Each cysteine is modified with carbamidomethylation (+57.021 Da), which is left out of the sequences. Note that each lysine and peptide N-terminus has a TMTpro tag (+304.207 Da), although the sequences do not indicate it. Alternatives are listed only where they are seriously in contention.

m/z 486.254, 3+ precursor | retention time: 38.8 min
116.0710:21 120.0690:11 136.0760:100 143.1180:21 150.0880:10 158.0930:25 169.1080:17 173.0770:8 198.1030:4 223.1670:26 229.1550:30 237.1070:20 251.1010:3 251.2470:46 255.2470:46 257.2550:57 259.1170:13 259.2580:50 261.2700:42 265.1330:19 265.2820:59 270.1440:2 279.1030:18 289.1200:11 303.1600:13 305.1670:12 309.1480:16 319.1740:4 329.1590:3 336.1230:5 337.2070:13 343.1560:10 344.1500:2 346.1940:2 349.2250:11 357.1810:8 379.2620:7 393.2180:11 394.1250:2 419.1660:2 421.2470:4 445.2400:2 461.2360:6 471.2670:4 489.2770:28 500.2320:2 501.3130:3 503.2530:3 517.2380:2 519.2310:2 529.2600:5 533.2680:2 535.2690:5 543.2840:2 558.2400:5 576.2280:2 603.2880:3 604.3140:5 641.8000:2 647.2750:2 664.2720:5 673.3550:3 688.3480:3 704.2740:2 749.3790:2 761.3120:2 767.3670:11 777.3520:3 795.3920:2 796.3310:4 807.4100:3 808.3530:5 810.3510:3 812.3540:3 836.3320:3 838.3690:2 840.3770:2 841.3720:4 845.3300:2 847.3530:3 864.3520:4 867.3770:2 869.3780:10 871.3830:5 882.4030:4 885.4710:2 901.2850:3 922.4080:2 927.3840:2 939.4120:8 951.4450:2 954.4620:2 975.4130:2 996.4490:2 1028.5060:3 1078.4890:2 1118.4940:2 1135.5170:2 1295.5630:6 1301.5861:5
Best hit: GRGDYDGIGSR
Estimated probability: 99%
Mods: only the fixed ones
Molecular formula: C54[13C]7H98N18[15N]2O21
Calculated mass: 1455.7391 Da
Share of listed intensity explained: 21%
Cleavages seen: 6 of 10
Order taken from the database: G1-R2, G7-I8, G9-R11
Annotation: 136.0760 [immonium Y]; 489.2770 [y5]; 158.0930 [y1-NH3]; 767.3670 [y7]; 939.4120 [y9]; 604.3140 [y6]; 471.2670 [y5-H2O]; 882.4030 [y8]; 319.1740 [y3]; 673.3550 [b4-NH3]; 501.3130 [b2-NH3]; 329.1590 [internal-RGD]; 1078.4890 [y10-NH3]; 394.1250 [internal-DYD]; 922.4080 [y9-NH3]; 951.4450 [b6-NH3]

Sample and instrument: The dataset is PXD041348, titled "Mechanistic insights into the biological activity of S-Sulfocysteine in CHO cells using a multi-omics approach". The biological material was derived from Cricetulus griseus. Digestion: trypsin. Instrument of acquisition: timsTOF Pro.